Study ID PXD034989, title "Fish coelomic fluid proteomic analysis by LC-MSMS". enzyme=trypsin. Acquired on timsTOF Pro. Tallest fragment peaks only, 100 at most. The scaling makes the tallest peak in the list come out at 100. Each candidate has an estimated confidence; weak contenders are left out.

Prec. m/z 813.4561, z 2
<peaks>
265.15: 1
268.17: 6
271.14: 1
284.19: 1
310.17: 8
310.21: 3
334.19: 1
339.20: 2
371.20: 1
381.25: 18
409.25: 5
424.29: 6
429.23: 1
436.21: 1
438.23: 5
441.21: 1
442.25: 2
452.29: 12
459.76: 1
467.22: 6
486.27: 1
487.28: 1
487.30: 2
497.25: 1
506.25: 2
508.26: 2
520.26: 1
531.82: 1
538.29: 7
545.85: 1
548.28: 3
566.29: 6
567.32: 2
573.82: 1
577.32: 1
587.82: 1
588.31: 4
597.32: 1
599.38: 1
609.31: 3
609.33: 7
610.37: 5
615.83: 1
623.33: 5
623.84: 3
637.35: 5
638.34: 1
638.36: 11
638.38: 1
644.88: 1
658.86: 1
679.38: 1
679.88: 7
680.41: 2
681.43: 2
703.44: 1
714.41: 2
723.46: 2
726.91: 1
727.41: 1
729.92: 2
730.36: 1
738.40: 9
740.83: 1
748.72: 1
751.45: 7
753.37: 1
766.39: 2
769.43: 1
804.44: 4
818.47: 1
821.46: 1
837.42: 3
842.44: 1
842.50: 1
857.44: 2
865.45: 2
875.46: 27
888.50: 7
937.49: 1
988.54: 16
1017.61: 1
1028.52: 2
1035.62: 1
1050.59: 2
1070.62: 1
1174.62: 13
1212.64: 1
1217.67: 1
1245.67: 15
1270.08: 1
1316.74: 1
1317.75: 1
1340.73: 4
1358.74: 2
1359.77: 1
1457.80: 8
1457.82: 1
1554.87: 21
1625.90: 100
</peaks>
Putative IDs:
#1 APVLAWIHTVEVYK - near certain, 99%
Formula: C79H120N18O19
Intensity explained: 79%
Backbone bonds with an ion: 12 of 13
Neutral mass: 1624.898 Da
Annotated peaks:
b3 268.17
VLA internal 284.19
y2 310.17
PVL internal 310.21
LAW internal 371.20
b4 381.25
y3 409.25
a5 424.29
y7-H2O(2+) 429.23
y7(2+) 438.23
b5 452.29
HTVE internal 467.22
y8-NH3(2+) 486.27
AWIH internal 508.26
y4 538.29
PVLAW internal 567.32
y9(2+) 587.82
b11(2+) 609.33
a6 610.37
y10(2+) 623.33
y5 637.35
b6 638.36
b12(2+) 658.86
y11(2+) 679.88
PVLAWI internal 680.41
y6 738.40
b7 751.45
y13-NH3(2+) 769.43
p-H2O(2+) 804.44
y7-H2O 857.44
y7 875.46
b8 888.50
y8 988.54
b10-H2O 1070.62
y9 1174.62
b11 1217.67
y10 1245.67
b12 1316.74
b12+i 1317.75
y11-H2O 1340.73
y11 1358.74
y12 1457.82
y13 1554.87
p 1625.90